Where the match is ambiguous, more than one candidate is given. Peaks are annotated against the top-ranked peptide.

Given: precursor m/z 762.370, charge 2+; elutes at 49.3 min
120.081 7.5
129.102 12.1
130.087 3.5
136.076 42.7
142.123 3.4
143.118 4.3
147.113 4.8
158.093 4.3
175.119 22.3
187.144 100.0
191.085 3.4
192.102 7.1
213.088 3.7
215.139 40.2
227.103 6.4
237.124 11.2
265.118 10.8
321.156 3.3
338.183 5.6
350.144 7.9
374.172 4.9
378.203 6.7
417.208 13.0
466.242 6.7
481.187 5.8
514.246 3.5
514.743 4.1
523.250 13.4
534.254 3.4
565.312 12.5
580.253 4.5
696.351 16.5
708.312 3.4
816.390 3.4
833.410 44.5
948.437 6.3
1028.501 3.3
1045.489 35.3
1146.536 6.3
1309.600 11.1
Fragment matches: {"imm Y": 136.076, "y1-NH3": 158.093, "y1": 175.119, "a2": 187.144, "int. PD": 213.088, "b2": 215.139, "int. YT-CO": 237.124, "int. YT": 265.118, "y2-NH3": 321.156, "y2": 338.183, "int. PDH": 350.144, "b3": 378.203, "y6^2": 417.208, "y3": 466.242, "int. PDHM": 481.187, "y8-H2O^2": 514.246, "y8-H2O^2+i": 514.743, "y8^2": 523.250, "y4": 565.312, "int. PDHMV": 580.253, "y5": 696.351, "int. PDHMVQ": 708.312, "y6-NH3": 816.390, "y6": 833.410, "y7": 948.437, "y8": 1045.489, "y9": 1146.536, "y10": 1309.600}
Top candidate: TIYTPDHMVQYR (99%)
Modifications: none
Calculated mass: 1522.7238 Da
Bond coverage: 10 of 11
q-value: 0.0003

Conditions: Digestion of the proteins employed trypsin. Mass spectrometer: Q Exactive. Fragmentation method: HCD.